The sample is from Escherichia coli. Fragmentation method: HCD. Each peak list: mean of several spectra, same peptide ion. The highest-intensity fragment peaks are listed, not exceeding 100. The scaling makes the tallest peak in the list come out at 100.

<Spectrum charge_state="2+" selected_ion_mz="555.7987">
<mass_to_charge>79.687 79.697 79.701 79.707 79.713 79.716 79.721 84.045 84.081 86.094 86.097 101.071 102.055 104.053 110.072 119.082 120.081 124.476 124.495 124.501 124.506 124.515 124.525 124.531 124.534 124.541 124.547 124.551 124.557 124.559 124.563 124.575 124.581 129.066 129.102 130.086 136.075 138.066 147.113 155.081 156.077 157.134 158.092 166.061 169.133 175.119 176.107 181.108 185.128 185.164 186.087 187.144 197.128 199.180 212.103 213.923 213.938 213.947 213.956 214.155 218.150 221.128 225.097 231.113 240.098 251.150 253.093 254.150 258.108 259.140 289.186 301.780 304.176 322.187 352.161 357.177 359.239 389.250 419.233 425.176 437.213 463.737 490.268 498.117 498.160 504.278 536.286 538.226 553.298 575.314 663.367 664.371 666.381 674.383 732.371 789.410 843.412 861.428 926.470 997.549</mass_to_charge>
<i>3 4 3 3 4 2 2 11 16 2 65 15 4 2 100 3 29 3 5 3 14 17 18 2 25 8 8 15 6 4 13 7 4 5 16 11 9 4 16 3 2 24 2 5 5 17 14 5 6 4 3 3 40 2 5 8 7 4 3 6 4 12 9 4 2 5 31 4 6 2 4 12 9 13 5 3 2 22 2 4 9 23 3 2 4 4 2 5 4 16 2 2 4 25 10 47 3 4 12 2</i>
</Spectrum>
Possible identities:
1) AIHDVADLTR (prob. 99%)
Chemical formula: C47H79N15O16
Calculated monoisotopic mass: 1109.5829 Da
Cleavages seen: 7 of 9
Source protein: HTH-type transcriptional regulator CynR (cynR, P27111)
Protein positions: 81-90
Organism: Escherichia coli
Ions assigned:
86.097 → immonium L/I
110.072 → immonium H
157.134 → a2+
158.092 → y1-NH3+
175.119 → y1+
185.128 → b2+
225.097 → internal HD-CO
251.150 → internal IH
253.093 → internal HD
259.140 → y2-NH3+
304.176 → b3-H2O+
322.187 → b3+
352.161 → internal HDV
389.250 → y3+
437.213 → b4+
463.737 → y8++
504.278 → y4+
536.286 → b5+
575.314 → y5+
674.383 → y6+
789.410 → y7+
926.470 → y8+